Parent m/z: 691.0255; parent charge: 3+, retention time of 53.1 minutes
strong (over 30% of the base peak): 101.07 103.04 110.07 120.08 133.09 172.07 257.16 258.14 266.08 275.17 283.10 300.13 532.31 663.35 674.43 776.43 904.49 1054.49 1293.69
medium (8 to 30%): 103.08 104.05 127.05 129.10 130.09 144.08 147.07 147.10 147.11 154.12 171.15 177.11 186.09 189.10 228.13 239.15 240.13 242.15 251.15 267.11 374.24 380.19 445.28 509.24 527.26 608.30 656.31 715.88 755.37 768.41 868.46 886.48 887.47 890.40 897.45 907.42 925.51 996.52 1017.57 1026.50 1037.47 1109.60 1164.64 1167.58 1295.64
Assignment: NGQVELHEFLQLMSAVQK
Certainty: confident
Modified residues: none
Chemical formula: C91H147N25O28S
Error: -1.0 ppm
Intensity explained: 71%
Bond coverage: 14 of 17
Source protein: Glycerol-3-phosphate dehydrogenase, mitochondrial (Gpd2, Q64521)
Position in protein: 676-693
Protein's organism: Mus musculus
Precursor neutral mass: 2070.055 Da
Order taken from the database: N1-G2, V4-L6
Assigned peaks:
663.35: y6
532.31: y5
776.43: y7
258.14: y2-NH3
300.13: b3
101.07: Imm-Q
275.17: y2
172.07: b2
904.49: y8
283.10: b3-NH3
257.16: y2-H2O
1054.49: b9
1293.69: y11
120.08: Imm-F
110.07: Imm-H
887.47: y8-NH3
374.24: y3
129.10: y1-H2O
1167.58: b10
147.11: y1
907.42: b8
445.28: y4
1017.57: y9
1164.64: y10
228.13: int. QV
380.19: int. ELH
715.88: y12++
1037.47: b9-NH3
144.08: a2
186.09: int. GQ
890.40: b8-NH3
527.26: int. LHEF
251.15: int. LH
242.15: int. LQ
267.11: int. HE
886.48: y15++
509.24: int. ELHE
130.09: y1-NH3
1026.50: a9
104.05: Imm-M
1295.64: b11

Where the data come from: The sample is from Mus musculus. Sample details: strain: NIH3T3; material: cell lysate; extract: biotinylated 20(S)-hydroxycholesterol probe pulldown. The sample was digested using trypsin. Fragmentation used: HCD.